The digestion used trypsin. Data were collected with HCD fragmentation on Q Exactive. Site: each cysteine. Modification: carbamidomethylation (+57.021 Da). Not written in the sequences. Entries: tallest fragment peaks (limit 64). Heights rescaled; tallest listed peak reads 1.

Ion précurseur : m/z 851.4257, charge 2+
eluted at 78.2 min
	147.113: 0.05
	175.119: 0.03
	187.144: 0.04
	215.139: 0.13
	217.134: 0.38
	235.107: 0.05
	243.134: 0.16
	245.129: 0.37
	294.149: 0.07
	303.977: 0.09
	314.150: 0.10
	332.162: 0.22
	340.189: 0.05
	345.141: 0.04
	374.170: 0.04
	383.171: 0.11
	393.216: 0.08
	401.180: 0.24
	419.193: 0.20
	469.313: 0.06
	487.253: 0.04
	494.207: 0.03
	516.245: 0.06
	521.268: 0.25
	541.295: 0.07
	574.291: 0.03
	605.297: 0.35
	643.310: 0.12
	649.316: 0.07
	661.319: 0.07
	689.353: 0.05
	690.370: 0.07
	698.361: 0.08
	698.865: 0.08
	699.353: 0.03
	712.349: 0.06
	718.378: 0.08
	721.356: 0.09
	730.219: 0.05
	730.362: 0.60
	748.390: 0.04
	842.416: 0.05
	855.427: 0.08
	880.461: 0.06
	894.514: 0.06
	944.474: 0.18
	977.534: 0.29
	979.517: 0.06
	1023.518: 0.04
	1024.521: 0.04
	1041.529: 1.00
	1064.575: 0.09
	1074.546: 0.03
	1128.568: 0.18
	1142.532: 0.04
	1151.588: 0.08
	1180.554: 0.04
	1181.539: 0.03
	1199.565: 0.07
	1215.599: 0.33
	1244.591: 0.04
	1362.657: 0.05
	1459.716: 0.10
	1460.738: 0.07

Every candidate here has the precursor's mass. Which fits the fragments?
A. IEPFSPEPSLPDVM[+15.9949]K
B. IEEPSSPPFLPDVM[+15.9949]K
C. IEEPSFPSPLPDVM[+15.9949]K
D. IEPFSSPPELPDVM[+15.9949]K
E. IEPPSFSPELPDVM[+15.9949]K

Result: D, IEPFSSPPELPDVM[+15.9949]K. Looking at matched b and y ions, we get 14 for A, 8 for B, 8 for C, 19 for D and 12 for E.

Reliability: confident, 99%
Identified fragments: 147.113 = y_1, 215.139 = a_2, 217.134 = int PF-CO, 235.107 = int FS, 243.134 = b_2, 245.129 = int PF, 294.149 = y_2, 314.150 = int PFS-H2O, 332.162 = int PFS, 340.189 = b_3, 374.170 = int EPF, 393.216 = y_3, 419.193 = int PFSS, 487.253 = b_4, 516.245 = int PFSSP, 521.268 = y_9 2+, 541.295 = y_5-CH4SO, 574.291 = b_5, 605.297 = y_5, 643.310 = b_6-H2O, 649.316 = int PPELPD, 661.319 = b_6, 698.361 = y_13-CH4SO 2+, 698.865 = y_13-CH4SO 2+ isotope, 718.378 = y_6, 721.356 = y_13-H2O 2+, 730.362 = y_13 2+, 842.416 = precursor-H2O 2+, 855.427 = b_8, 944.474 = y_8, 977.534 = y_9-CH4SO, 1023.518 = y_9-H2O, 1024.521 = y_9-H2O isotope, 1041.529 = y_9, 1128.568 = y_10, 1215.599 = y_11, 1362.657 = y_12, 1459.716 = y_13